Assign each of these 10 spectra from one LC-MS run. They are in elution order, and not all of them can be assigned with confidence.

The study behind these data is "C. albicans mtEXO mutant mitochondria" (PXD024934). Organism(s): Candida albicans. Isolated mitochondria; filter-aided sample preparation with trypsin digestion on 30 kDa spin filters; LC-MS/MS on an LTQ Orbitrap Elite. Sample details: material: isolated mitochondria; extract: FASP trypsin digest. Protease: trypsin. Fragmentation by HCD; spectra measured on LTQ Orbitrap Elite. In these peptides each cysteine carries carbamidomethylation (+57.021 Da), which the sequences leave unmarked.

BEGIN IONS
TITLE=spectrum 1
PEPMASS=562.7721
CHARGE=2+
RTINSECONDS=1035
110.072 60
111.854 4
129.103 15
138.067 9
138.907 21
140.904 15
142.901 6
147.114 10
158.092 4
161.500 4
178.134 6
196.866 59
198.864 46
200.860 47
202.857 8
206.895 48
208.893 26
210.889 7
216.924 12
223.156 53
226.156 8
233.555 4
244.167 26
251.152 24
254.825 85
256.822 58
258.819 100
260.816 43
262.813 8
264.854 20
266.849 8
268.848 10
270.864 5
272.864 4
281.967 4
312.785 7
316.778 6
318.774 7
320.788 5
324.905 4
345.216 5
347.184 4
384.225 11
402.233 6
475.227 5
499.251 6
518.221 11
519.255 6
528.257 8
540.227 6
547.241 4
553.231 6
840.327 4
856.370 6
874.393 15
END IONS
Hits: none found

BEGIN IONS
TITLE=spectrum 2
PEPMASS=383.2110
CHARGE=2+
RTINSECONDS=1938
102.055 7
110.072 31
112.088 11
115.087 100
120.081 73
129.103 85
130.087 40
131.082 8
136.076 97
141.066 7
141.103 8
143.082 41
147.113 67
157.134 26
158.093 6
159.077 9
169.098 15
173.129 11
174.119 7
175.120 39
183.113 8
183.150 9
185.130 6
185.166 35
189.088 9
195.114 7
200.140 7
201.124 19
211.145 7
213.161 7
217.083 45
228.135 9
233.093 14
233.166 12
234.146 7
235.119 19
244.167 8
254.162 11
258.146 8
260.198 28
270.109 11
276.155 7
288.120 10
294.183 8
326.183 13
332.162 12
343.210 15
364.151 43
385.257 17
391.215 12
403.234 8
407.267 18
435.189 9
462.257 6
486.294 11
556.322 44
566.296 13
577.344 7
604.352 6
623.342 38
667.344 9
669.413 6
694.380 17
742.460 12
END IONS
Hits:
  AASEFIK - 0.85
  other - 0.15
Assigned peaks:
102.055: imm(E)
115.087: a2
120.081: imm(F)
129.103: y1-H2O
130.087: y1-NH3
143.082: b2
147.113: y1
260.198: y2
270.109: internal ASE-H2O
288.120: internal ASE
364.151: internal SEF
407.267: y3
435.189: internal ASEF
623.342: y5
694.380: y6

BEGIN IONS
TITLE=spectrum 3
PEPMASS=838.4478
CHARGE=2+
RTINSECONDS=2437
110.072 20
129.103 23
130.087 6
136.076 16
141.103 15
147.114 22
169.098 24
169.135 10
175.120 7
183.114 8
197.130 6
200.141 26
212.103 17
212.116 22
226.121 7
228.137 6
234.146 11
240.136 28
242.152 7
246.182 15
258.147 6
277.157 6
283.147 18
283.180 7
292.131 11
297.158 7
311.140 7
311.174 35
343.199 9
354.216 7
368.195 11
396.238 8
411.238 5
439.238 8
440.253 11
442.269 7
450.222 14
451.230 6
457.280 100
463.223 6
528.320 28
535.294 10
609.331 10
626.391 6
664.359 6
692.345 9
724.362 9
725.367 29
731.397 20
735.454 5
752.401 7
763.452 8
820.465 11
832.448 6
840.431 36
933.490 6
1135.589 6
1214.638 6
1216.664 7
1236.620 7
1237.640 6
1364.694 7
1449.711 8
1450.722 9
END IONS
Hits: no peptide assigned

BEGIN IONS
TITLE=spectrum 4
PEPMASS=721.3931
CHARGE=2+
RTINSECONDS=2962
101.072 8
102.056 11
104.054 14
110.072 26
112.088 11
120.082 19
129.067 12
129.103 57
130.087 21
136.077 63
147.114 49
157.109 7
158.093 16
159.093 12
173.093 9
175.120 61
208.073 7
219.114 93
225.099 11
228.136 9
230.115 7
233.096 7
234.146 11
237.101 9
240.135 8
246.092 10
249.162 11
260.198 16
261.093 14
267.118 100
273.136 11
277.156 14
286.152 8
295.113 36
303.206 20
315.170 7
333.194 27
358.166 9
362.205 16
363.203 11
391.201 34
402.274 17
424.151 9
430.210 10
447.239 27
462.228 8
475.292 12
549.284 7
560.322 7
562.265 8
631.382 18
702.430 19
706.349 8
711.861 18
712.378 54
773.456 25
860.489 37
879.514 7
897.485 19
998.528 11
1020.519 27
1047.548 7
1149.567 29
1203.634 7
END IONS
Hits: none found
Several fragments fit a peptide of similar m/z: YMECSAATQVGVK (2+, m/z 722.34): y1 147.114, b2 295.113, y4 402.274, b3 424.151, y6 631.382, y8 773.456, y9 860.489, y10 1020.519

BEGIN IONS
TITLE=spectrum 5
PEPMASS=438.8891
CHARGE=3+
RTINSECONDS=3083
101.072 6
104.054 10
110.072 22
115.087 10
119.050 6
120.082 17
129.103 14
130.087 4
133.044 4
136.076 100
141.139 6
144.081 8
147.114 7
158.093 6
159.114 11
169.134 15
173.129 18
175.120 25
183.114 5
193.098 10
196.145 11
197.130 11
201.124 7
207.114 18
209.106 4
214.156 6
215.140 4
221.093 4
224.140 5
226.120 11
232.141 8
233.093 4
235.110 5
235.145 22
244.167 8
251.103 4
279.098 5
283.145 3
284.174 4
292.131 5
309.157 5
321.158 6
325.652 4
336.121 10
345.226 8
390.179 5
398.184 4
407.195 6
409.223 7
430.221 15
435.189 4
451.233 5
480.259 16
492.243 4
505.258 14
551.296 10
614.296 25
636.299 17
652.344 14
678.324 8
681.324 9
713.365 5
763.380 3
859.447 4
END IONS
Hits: unidentified
Several fragments fit a peptide of similar m/z: YDGVPQTAAAYR (3+, m/z 437.89): y1 175.120, b2 279.098, b3 336.121, y3 409.223, b4 435.189, y4 480.259, y5 551.296, y6 652.344

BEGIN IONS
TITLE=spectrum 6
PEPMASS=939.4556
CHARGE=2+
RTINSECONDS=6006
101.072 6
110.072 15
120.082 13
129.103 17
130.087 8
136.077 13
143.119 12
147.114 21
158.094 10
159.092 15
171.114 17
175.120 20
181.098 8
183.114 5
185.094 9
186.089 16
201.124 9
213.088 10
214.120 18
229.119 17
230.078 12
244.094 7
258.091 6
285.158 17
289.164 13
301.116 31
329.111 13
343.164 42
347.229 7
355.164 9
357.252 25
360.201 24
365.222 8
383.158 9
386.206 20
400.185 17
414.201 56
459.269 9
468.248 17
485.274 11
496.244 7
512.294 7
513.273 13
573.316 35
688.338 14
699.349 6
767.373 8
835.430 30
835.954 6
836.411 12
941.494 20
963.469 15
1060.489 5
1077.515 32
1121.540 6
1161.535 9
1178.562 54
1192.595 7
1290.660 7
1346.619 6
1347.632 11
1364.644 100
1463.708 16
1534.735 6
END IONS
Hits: none found
Several fragments fit a peptide of similar m/z: LDNAVWTNQFDNVANR (2+, m/z 938.95): y1 175.120, b2 229.119, y2 289.164, b3 343.164, y3 360.201, b4 414.201, y4 459.269, y6 688.338, b6 699.349, y8 963.469, y9 1077.515, y10 1178.562, y12 1463.708, y13 1534.735

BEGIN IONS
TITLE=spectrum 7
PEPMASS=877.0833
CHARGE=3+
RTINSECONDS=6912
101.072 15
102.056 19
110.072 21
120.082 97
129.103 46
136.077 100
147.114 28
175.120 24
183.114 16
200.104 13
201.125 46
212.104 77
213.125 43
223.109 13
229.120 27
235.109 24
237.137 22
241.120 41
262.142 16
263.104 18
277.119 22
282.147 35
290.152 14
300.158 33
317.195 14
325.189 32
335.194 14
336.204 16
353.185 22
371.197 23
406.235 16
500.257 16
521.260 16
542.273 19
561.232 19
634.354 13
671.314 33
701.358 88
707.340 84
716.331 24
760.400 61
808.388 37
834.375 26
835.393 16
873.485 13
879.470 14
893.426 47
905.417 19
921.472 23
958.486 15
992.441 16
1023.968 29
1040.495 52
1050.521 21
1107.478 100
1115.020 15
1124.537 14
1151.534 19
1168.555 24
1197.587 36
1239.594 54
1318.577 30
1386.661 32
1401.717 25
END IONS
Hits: no reliable match

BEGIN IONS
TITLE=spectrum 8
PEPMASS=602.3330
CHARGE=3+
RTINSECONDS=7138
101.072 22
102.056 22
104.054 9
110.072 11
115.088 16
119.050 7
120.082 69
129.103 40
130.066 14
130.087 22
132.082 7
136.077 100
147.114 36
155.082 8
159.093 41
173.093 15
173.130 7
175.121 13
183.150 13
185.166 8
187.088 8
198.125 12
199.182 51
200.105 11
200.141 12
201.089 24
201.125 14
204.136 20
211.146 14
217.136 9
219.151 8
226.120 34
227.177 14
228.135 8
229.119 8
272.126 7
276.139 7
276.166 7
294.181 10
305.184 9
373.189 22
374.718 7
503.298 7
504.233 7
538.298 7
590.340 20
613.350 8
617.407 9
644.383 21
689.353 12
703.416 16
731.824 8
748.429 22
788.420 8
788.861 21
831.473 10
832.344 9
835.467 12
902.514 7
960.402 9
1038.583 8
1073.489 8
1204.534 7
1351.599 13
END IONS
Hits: unassigned

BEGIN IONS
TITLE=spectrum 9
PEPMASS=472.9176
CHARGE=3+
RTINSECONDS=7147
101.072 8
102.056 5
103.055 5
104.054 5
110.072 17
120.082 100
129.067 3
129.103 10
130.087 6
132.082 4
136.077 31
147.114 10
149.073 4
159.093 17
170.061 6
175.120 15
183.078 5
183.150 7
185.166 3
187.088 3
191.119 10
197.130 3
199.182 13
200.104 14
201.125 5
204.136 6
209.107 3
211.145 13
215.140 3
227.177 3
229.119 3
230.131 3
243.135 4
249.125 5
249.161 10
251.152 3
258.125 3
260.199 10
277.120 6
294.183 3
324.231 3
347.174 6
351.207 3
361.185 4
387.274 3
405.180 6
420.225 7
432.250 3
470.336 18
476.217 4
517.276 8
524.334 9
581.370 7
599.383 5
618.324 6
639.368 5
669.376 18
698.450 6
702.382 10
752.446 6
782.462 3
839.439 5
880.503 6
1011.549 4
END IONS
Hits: not identified

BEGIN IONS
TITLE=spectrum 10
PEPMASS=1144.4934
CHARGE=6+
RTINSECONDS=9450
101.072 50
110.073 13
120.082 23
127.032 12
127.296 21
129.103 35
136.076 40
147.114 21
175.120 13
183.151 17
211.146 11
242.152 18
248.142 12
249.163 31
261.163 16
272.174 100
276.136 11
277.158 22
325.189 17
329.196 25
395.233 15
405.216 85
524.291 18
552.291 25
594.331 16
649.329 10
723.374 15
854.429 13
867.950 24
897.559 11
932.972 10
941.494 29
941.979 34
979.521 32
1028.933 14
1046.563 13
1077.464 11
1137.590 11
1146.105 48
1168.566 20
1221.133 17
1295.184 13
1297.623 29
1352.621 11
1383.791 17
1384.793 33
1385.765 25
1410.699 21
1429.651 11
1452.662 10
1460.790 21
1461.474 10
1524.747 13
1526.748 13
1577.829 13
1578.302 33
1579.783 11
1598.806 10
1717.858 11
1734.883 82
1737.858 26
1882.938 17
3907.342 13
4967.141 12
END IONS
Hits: unassigned